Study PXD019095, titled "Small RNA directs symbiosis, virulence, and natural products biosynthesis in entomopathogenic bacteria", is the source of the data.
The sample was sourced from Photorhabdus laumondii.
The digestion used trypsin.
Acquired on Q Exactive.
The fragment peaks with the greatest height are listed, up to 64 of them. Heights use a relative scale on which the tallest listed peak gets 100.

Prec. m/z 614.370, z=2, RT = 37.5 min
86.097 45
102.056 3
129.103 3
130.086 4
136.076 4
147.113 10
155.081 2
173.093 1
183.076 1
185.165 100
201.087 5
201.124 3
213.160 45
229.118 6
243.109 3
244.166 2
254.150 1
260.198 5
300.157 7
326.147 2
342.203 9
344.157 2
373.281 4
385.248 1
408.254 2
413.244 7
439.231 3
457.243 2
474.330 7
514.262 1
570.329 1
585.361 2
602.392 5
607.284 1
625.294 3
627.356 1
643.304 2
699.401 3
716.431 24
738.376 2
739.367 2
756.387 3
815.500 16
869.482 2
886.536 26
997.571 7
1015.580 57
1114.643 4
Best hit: LVEAVNQTLLK [near certain]
Molecular formula: C55H98N14O17
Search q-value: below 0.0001
Measured neutral mass: 1226.725 Da
Residues the ladder does not order: none
Peak annotations: L/I immonium (86.097), E immonium (102.056), y1-H2O (129.103), y1-NH3 (130.086), y1 (147.113), EA-CO internal (173.093), EA-H2O internal (183.076), a2 (185.165), EA internal (201.087), VE-CO internal (201.124), b2 (213.160), VE internal (229.118), NQ internal (243.109), y2 (260.198), VEA internal (300.157), NQT-H2O internal (326.147), b3 (342.203), NQT internal (344.157), y3 (373.281), a4 (385.248), y7++ (408.254), b4 (413.244), NQTL internal (457.243), y4 (474.330), y5-NH3 (585.361), y5 (602.392), y6-NH3 (699.401), y6 (716.431), y7 (815.500), y8 (886.536), y9-H2O (997.571), y9 (1015.580), y10 (1114.643)